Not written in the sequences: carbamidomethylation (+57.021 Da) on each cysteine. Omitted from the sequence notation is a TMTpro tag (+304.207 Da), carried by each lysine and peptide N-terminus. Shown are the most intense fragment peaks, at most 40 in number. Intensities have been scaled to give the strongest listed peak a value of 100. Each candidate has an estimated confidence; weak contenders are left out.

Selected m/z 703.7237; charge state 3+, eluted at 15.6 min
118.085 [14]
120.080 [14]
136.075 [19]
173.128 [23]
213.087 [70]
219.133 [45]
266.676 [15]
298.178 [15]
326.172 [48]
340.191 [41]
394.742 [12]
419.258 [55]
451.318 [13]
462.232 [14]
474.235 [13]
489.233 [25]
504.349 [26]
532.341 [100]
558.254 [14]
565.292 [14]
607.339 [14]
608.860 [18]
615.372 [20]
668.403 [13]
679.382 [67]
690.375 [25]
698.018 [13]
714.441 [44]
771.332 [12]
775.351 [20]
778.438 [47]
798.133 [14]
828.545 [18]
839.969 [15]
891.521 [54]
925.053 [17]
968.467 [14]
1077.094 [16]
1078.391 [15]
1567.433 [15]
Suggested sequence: NIM[Oxidation]VIPDLYLNAGGVTV [very likely, 90%]
Theoretical neutral mass: 2108.1512 Da
Explained intensity: 61%
Backbone bonds with an ion: 7 of 16
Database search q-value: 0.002
Source protein: Glutamate dehydrogenase 1, mitochondrial (GLUD1, P00367)
Position in protein: 421-437
Protein's organism: Homo sapiens
Residues whose order the peaks leave open: P6-V15
Ions assigned:
- 532.341: b2
- 213.087: internal-PD
- 679.382: b3
- 419.258: b1
- 891.521: b5
- 326.172: internal-IPD
- 778.438: b4
- 219.133: y2
- 714.441: b4-CH4SO
- 504.349: a2
- 489.233: internal-PDLY
- 615.372: b3-CH4SO
- 136.075: imm Y
- 462.232: internal-YLNA
- 118.085: y1

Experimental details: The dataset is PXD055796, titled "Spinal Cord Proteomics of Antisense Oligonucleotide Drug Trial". Sample: Homo sapiens. Recorded for this sample: run type: fraction series; material: spinal cord tissue; extract: high-pH reversed-phase peptide fraction; fraction: 05. Proteolysis was carried out with trypsin. Data were collected with HCD fragmentation on Orbitrap Astral.